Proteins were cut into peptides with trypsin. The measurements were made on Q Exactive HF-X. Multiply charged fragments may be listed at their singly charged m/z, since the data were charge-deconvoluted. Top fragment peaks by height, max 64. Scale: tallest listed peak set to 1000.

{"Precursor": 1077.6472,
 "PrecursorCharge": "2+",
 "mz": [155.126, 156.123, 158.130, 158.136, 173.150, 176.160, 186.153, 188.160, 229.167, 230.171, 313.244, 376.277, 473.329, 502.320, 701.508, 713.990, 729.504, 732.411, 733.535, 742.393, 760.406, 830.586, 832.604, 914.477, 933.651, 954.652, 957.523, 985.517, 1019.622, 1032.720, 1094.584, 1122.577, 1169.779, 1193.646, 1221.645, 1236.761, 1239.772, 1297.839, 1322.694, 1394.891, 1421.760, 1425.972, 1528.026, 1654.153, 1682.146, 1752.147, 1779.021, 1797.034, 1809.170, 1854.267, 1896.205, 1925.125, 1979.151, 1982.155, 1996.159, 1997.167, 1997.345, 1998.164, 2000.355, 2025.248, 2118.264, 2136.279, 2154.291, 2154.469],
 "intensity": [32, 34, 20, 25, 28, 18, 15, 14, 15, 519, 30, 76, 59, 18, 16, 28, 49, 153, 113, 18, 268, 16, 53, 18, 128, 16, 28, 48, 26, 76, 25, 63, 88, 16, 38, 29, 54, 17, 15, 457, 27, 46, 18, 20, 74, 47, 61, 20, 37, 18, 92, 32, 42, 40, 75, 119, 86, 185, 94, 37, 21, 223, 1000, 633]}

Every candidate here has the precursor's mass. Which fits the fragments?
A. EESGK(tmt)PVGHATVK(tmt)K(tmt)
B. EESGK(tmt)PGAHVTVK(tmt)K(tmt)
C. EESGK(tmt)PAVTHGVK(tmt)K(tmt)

B fits best.

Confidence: 99%
Peak identities:
376.277 y1
733.535 y2
832.604 y3
933.651 y4
1032.720 y5
1169.779 y6
1297.839 y8
1394.891 y9
1752.147 y10
1809.170 y11
1896.205 y12
2025.248 y13
760.406 b5
914.477 b7
985.517 b8
1122.577 b9
1221.645 b10
1322.694 b11
1421.760 b12
1779.021 b13
742.393 b5-H2O
732.411 a5
957.523 a8
1094.584 a9
1193.646 a10
2154.291 parent
502.320 internal SGK(tmt)
230.171 tag ion